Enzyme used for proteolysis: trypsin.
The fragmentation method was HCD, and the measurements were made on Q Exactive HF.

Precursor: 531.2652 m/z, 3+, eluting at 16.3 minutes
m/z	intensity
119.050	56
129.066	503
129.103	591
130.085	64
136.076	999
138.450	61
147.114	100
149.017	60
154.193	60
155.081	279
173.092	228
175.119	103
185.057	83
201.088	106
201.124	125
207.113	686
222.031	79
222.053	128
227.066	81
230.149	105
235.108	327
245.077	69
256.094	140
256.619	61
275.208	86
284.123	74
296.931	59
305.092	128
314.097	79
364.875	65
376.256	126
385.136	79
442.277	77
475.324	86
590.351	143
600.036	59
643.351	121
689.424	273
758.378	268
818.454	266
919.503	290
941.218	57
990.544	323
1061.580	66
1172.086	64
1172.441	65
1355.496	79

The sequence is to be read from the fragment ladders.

Precursor m/z 531.2652, charge 3+, neutral mass 1590.774 Da.

y series, C-terminal end first, starting from the mass of water plus a proton (19.018):
y1 147.114: +128.096 = K
y2 275.208: +128.094 = K
y3 376.256: +101.048 = T
y4 475.324: +99.068 = V
y5 590.351: +115.027 = D
y6 689.424: +99.073 = V
y7 818.454: +129.030 = E
y8 919.503: +101.049 = T
y9 990.544: +71.041 = A
y10 1061.580: +71.036 = A
How far from the last y ion to MH+? 530.20 = a stretch of undetermined residues

That gives <530.20>AATEVDVTKK; these steps do not settle the rest.

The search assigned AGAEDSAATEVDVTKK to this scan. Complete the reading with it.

530.20 = AGAEDS (calculated 530.197)
Total: 1590.774 Da calculated, 1590.774 Da from the precursor.

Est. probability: 0.99
Ions assigned: y1 at 147.114, y2 at 275.208, y3 at 376.256, y4 at 475.324, y5 at 590.351, y6 at 689.424, y7 at 818.454, y8 at 919.503, y9 at 990.544, y10 at 1061.580, b2 at 129.066, y1-H2O at 129.103, y1-NH3 at 130.085